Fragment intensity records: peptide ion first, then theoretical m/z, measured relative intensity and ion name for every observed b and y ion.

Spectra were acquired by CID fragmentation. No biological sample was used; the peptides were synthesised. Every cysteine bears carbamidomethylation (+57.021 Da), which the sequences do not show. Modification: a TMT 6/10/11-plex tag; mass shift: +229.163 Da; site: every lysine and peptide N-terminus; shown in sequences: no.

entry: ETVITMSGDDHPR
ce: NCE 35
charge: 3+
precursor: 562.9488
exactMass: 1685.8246
peak_mz: [175.119, 205.119, 262.632, 272.172, 320.146, 348.657, 359.213, 392.173, 409.231, 457.693, 460.260, 508.217, 524.258, 564.759, 614.293, 639.284, 664.817, 672.413, 696.306, 708.337, 756.864, 773.461, 783.338, 904.501, 914.378, 991.533, 1015.426, 1163.582, 1278.609]
rel_int: [70, 70, 70, 340, 40, 100, 30, 300, 200, 240, 190, 350, 200, 10, 20, 190, 40, 919, 699, 420, 300, 649, 999, 110, 240, 30, 130, 30, 60]
annotation: ["y_1", "y_3++", "y_4++", "y_2", "y_5++", "y_6++", "b_1", "y_7++", "y_3", "y_8++", "b_2", "y_9++", "y_4", "y_10++", "y_11++", "y_5", "y_12++", "b_4", "y_6", "b_11++", "b_12++", "b_5", "y_7", "b_6", "y_8", "b_7", "y_9", "b_9", "b_10"]

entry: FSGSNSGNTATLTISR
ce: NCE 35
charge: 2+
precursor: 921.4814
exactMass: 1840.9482
peak_mz: [262.151, 375.235, 377.239, 464.271, 476.283, 521.292, 589.367, 608.324, 617.823, 661.339, 690.414, 722.367, 733.366, 761.452, 809.399, 862.499, 866.421, 976.542, 980.464, 1033.564, 1081.511, 1120.596, 1152.548, 1234.639, 1253.596, 1321.671, 1366.680, 1378.692, 1465.724, 1467.728, 1580.812, 1667.844]
rel_int: [29, 101, 463, 319, 246, 188, 188, 217, 29, 29, 304, 478, 43, 261, 319, 246, 203, 101, 521, 449, 304, 449, 463, 333, 319, 232, 232, 434, 999, 159, 58, 232]
annotation: ["y_2", "y_3", "b_1", "b_2", "y_4", "b_3", "y_5", "b_4", "y_12++", "y_13++", "y_6", "b_5", "y_15++", "y_7", "b_6", "y_8", "b_7", "y_9", "b_8", "y_10", "b_9", "y_11", "b_10", "y_12", "b_11", "y_13", "b_12", "y_14", "y_15", "b_13", "b_14", "b_15"]

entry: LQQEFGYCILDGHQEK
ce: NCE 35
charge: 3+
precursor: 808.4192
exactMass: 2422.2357
peak_mz: [317.192, 343.254, 376.276, 385.722, 414.232, 471.313, 505.318, 528.288, 584.830, 599.371, 633.377, 664.845, 728.414, 746.377, 770.436, 774.888, 827.457, 848.422, 875.482, 895.940, 912.943, 932.504, 942.484, 959.970, 976.972, 1024.491, 1041.002, 1055.568, 1095.567, 1168.652, 1255.598, 1328.683, 1368.682, 1481.766, 1548.768, 1596.793, 1653.814]
rel_int: [20, 100, 420, 210, 330, 230, 609, 190, 80, 110, 999, 150, 380, 70, 290, 70, 470, 140, 350, 420, 40, 500, 639, 280, 40, 420, 50, 390, 390, 90, 270, 60, 220, 190, 20, 360, 210]
annotation: ["y_3++", "b_1", "y_1", "y_4++", "y_5++", "b_2", "y_2", "y_7++", "y_8++", "b_3", "y_3", "y_9++", "b_4", "y_10++", "y_4", "y_11++", "y_5", "y_12++", "b_5", "b_13++", "y_13++", "b_6", "y_6", "b_14++", "y_14++", "b_15++", "y_15++", "y_7", "b_7", "y_8", "b_8", "y_9", "b_9", "b_10", "y_11", "b_11", "b_12"]

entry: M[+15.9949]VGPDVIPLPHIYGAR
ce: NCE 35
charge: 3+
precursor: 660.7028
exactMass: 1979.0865
peak_mz: [303.178, 358.696, 377.206, 407.222, 463.764, 466.241, 476.274, 512.290, 533.295, 568.832, 579.325, 618.367, 630.348, 675.880, 701.392, 716.384, 745.375, 757.934, 802.451, 813.437, 839.465, 844.444, 867.976, 903.495, 926.521, 957.528, 1023.573, 1136.657, 1167.665]
rel_int: [10, 50, 40, 470, 10, 70, 50, 629, 110, 80, 110, 70, 20, 20, 40, 40, 370, 50, 20, 490, 30, 589, 20, 30, 60, 589, 999, 10, 50]
annotation: ["y_3", "y_6++", "b_1", "y_7++", "y_8++", "y_4", "b_2", "y_9++", "b_3", "y_10++", "y_5", "y_11++", "b_4", "y_12++", "b_11++", "y_6", "b_5", "b_12++", "y_15++", "y_7", "b_13++", "b_6", "b_14++", "b_15++", "y_8", "b_7", "y_9", "y_10", "b_9"]

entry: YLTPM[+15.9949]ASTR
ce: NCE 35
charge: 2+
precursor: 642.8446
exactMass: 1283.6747
peak_mz: [276.167, 363.199, 393.234, 434.236, 506.318, 581.271, 607.365, 678.324, 704.418, 779.372, 851.453, 892.456, 922.491, 1009.523, 1110.570]
rel_int: [67, 45, 719, 112, 674, 79, 999, 471, 11, 483, 168, 640, 236, 123, 180]
annotation: ["y_2", "y_3", "b_1", "y_4", "b_2", "y_5", "b_3", "y_6", "b_4", "y_7", "b_5", "y_8", "b_6", "b_7", "b_8"]

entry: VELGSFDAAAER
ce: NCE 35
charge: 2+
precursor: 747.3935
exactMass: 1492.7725
peak_mz: [329.239, 375.199, 446.236, 458.281, 517.273, 518.757, 571.365, 583.278, 628.387, 632.300, 715.419, 779.368, 862.487, 866.400, 923.422, 977.514, 1036.506, 1048.551, 1119.588, 1165.548, 1190.625, 1319.668]
rel_int: [120, 20, 30, 410, 989, 160, 300, 20, 90, 80, 480, 40, 60, 50, 240, 999, 240, 90, 100, 240, 50, 140]
annotation: ["b_1", "y_3", "y_4", "b_2", "y_5", "y_10++", "b_3", "y_11++", "b_4", "y_6", "b_5", "y_7", "b_6", "y_8", "y_9", "b_7", "y_10", "b_8", "b_9", "y_11", "b_10", "b_11"]